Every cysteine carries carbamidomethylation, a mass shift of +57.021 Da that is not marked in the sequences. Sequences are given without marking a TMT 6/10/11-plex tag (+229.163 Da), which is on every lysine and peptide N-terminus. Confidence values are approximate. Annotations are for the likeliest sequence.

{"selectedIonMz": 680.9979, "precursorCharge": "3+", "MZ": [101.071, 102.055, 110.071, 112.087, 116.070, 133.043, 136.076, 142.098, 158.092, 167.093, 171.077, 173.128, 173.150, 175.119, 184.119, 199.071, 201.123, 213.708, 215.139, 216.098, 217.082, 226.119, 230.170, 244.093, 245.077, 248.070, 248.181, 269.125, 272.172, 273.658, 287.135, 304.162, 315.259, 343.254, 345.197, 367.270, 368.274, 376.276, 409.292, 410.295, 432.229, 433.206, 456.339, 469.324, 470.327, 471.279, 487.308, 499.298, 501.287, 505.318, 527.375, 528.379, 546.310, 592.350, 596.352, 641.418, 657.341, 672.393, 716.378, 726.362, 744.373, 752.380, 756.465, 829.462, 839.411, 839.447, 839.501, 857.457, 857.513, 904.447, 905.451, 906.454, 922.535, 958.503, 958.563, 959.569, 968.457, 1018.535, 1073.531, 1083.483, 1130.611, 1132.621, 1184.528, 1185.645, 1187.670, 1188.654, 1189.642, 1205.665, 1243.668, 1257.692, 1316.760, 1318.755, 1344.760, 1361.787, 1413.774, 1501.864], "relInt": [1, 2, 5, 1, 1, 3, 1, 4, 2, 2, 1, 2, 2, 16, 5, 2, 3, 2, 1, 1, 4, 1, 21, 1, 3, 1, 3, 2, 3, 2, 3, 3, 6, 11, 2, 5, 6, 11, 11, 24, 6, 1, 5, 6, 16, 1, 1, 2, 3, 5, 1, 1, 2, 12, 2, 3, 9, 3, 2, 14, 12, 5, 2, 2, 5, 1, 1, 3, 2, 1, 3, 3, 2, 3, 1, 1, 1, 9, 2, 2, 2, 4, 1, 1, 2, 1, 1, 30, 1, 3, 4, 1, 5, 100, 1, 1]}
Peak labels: Q immonium at 101.071 | E immonium at 102.055 | C(cam) immonium at 133.043 | cleaved tag at 230.170 | b1 at 345.197 | y1 at 376.276 | b2 at 432.229 | y2-H2O at 487.308 | a3 at 501.287 | y2 at 505.318 | y3 at 592.350 | b4 at 657.341 | a5 at 716.378 | b5-H2O at 726.362 | b5 at 744.373 | y4 at 752.380 | a6 at 829.462 | y5 at 839.411 | b6-H2O at 839.447 | b6 at 857.457 | b7 at 958.503 | y6 at 968.457 | b8 at 1073.531 | y7 at 1083.483 | y8 at 1184.528
Best match: DSPQSLTDESCSEK (near certain)
Calculated mass: 2039.9723 Da; Share of listed intensity explained: 26%; Backbone bonds with an ion: 12 of 13; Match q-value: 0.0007; Organism: Homo sapiens

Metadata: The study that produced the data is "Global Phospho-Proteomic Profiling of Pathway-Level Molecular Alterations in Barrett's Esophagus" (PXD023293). The biological source of the sample is Homo sapiens. Digestion was done with trypsin. MS/MS acquired on Q Exactive HF-X. Fragment peaks have been charge-reduced to 1+ wherever their charge could be determined.